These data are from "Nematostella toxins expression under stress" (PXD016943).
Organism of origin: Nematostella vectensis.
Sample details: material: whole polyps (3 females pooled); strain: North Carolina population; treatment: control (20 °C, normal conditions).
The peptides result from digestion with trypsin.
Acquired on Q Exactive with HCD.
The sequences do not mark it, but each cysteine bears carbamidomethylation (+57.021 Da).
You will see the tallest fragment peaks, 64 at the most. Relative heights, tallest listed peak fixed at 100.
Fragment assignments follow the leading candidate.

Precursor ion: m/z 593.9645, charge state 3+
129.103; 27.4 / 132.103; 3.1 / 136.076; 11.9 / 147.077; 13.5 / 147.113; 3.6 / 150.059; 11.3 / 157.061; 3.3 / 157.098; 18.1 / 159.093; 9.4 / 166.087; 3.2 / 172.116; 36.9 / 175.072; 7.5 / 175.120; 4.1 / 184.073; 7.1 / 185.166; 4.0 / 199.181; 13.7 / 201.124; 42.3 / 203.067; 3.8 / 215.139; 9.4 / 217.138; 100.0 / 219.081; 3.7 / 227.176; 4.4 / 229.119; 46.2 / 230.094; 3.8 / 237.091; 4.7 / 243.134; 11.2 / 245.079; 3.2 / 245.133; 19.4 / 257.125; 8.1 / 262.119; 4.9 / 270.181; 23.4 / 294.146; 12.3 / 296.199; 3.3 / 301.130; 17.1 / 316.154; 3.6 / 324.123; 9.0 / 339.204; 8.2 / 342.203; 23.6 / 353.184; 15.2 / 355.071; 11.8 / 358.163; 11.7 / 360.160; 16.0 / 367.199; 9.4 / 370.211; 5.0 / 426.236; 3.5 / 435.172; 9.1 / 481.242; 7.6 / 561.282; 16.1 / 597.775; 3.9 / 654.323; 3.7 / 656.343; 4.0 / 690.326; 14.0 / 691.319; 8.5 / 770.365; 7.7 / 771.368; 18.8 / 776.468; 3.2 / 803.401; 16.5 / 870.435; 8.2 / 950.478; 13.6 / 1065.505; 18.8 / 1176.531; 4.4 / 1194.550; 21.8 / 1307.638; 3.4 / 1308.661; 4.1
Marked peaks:
* 129.103 = y1-H2O
* 136.076 = Imm-Y
* 147.077 = y2-NH3 2+
* 147.113 = y1
* 217.138 = a2
* 245.133 = b2
* 342.203 = int(LDL)
* 358.163 = int(LED)
* 360.160 = b3
* 367.199 = y3
* 561.282 = y5
* 597.775 = y10 2+
* 654.323 = y11 2+
* 690.326 = y6
* 803.401 = y7
* 950.478 = y8
* 1065.505 = y9
* 1176.531 = y10-H2O
* 1194.550 = y10
* 1307.638 = y11
Match: MLDLLEDFLEGHGYK (prob. 99%)
Calculated monoisotopic mass: 1778.8549 Da
Error: +9.4 ppm
Backbone bonds with an ion: 11 of 14
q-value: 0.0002
Taxon: Nematostella vectensis
Measured neutral mass: 1778.872 Da